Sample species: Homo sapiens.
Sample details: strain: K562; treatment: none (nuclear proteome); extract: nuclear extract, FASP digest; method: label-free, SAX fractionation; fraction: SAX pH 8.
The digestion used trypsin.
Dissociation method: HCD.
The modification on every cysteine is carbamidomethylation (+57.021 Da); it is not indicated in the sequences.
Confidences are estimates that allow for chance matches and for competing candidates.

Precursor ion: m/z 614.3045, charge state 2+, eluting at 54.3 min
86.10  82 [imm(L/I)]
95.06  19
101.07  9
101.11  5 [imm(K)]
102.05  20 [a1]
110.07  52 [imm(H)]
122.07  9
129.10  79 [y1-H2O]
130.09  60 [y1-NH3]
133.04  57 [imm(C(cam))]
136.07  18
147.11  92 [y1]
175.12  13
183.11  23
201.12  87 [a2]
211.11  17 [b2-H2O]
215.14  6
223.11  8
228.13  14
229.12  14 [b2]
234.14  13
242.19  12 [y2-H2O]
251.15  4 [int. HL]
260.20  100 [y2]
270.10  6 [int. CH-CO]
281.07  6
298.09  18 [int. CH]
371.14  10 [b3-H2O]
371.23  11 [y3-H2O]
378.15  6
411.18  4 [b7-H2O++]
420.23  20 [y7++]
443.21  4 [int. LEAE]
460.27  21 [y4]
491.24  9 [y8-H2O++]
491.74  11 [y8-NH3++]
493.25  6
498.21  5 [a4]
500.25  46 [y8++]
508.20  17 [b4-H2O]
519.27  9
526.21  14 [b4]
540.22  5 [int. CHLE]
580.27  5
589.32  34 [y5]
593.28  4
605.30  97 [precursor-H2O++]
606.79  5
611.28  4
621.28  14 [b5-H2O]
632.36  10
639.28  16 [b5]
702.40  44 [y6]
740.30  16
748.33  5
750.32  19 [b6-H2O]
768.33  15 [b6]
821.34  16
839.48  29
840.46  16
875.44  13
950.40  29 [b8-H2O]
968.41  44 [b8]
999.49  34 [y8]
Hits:
  EVCHLEAELK - 99%
Precursor mass error: -1.7 ppm | Explained intensity: 81% | From protein: Centromere protein F (CENPF, P49454) | Protein's organism: Homo sapiens | Neutral mass: 1226.594 Da | Order not shown by the fragments: E1-V2, A7-E8